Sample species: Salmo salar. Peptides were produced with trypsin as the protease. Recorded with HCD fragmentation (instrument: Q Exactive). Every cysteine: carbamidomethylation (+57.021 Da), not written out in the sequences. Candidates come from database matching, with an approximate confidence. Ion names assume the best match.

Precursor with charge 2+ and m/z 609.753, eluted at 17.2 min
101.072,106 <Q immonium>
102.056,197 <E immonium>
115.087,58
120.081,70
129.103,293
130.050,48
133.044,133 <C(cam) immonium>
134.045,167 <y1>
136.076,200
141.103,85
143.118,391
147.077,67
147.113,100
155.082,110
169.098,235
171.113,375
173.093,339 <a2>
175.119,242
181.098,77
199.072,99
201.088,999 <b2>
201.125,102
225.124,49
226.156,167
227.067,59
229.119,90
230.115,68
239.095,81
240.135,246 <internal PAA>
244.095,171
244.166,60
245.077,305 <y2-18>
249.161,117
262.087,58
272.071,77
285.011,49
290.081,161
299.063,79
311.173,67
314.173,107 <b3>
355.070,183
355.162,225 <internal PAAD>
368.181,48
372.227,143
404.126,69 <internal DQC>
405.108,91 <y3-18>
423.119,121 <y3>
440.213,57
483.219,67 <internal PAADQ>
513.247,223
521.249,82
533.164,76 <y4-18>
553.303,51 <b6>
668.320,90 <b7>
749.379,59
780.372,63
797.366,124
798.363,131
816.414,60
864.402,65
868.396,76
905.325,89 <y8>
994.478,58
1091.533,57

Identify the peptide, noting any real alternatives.
#1 AELPAADQCED, almost certain

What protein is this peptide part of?
Albumin 1 (alb1, P21848), residues 134 to 144; it is shared, with other genes numbering 1.